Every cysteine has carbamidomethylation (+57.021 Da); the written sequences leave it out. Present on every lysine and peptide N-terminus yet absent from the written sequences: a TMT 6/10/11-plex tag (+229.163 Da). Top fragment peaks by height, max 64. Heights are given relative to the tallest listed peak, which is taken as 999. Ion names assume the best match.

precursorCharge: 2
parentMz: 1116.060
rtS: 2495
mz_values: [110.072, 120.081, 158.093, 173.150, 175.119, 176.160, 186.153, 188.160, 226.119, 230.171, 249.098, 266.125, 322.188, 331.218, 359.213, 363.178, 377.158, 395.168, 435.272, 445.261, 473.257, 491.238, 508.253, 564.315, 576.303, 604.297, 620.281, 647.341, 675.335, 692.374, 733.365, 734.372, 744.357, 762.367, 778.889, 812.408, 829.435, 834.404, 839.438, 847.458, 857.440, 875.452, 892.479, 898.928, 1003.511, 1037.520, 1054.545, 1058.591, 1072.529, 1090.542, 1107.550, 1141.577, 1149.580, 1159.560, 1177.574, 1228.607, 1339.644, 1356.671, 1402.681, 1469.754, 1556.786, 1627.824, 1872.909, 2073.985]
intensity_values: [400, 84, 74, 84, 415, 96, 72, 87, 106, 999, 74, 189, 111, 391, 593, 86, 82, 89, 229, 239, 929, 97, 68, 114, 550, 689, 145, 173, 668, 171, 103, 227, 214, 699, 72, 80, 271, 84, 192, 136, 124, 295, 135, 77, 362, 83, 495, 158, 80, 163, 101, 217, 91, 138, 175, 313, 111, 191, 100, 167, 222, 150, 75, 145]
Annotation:
y1 +R 175.119
y2 +F 322.188
y3 +L 435.272
y4 +E 564.315
y5 +Q 692.374
y6 +H 829.435
y8 +PQ 1054.545
y9 +S 1141.577
y10 +S 1228.607
y11 +Q 1356.671
y12 +L 1469.754
y13 +S 1556.786
y13++ 778.889
y14 +A 1627.824
y16 +NM 1872.909
b1 +E 359.213
b2 +N 473.257
b3 +M 604.297
b4 +A 675.335
b5 +S 762.367
b6 +L 875.452
b7 +Q 1003.511
b8 +S 1090.542
b9 +S 1177.574
b11 +PQ 1402.681
b13++ +HQ 834.404
b14++ +E 898.928
y1-NH3 158.093
y6-NH3 812.408
y8-NH3 1037.520
y11-NH3 1339.644
b5-H2O 744.357
b6-H2O 857.440
b8-H2O 1072.529
b9-H2O 1159.560
a1 331.218
a2 445.261
a3 576.303
a4 647.341
a5 734.372
a6 847.458
a9 1149.580
precursor-NH3++ 1107.550
PQ internal 226.119
QH internal 266.125
PQH internal 363.178
HQE-H2O internal 377.158
HQE internal 395.168
PQHQ internal 491.238
HQEL internal 508.253
PQHQE internal 620.281
PQHQEL internal 733.365
imm H 110.072
imm F 120.081
whole tag 230.171
Plausible peptides:
* ENMASLQSSPQHQELFR [almost certain]
PTMs: only the fixed ones | Chemical formula: C92[13C]4H152N27[15N]O31S | Explained intensity: 93% | Cleavages seen: 15 of 16 | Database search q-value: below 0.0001 | Organism: Mus musculus | Measured neutral mass: 2230.105 Da | Stretches of unproven order: P10-Q11

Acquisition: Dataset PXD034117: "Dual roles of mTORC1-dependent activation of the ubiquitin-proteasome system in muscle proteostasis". The sample was taken from Mus musculus. The protease here was trypsin. What were the spectra measured on? Q Exactive HF.